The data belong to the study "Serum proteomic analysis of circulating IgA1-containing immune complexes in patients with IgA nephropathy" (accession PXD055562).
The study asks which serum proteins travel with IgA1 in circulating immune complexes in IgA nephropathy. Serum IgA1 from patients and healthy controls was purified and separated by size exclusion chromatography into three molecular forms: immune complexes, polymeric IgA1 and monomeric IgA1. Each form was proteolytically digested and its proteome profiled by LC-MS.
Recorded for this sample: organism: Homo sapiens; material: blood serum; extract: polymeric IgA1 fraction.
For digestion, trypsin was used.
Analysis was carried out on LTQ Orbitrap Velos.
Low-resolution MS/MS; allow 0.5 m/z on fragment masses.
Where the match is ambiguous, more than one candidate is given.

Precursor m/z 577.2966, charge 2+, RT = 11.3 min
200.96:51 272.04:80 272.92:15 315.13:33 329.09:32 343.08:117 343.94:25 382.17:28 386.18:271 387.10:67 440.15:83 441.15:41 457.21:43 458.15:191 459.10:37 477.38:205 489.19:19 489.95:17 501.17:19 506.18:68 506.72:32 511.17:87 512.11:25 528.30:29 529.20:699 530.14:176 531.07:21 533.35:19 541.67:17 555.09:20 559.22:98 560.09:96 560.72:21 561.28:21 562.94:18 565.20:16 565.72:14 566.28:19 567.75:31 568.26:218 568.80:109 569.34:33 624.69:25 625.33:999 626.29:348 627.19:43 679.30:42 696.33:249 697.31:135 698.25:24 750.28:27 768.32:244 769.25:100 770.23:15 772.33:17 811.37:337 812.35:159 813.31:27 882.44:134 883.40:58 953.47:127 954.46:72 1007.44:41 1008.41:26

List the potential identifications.
AEAADAPAAPAAK
Reliability: 99%
Could also be: none

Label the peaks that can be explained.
{"200.96": "b2", "272.04": "b3", "315.13": "a4", "343.08": "b4", "386.18": "y4", "387.10": "y4 isotope", "440.15": "b5-H2O", "457.21": "y5", "458.15": "b5", "459.10": "b5 isotope", "477.38": "y11++", "511.17": "b6-H2O", "512.11": "b6-H2O isotope", "528.30": "y6", "529.20": "b6", "530.14": "b6 isotope", "568.26": "parent-H2O++", "625.33": "y7", "696.33": "y8", "697.31": "b8", "698.25": "b8 isotope", "750.28": "b9-H2O", "768.32": "b9", "769.25": "b9 isotope", "811.37": "y9", "812.35": "y9 isotope", "882.44": "y10", "883.40": "y10 isotope", "953.47": "y11", "954.46": "y11 isotope", "1007.44": "b12", "1008.41": "b12 isotope"}

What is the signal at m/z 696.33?
You are looking at y8 at m/z 696.33, which corresponds to the last 8 residues (APAAPAAK), charge 1+.

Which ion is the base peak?
m/z 625.33: y7, the last 7 residues (PAAPAAK), charge 1+.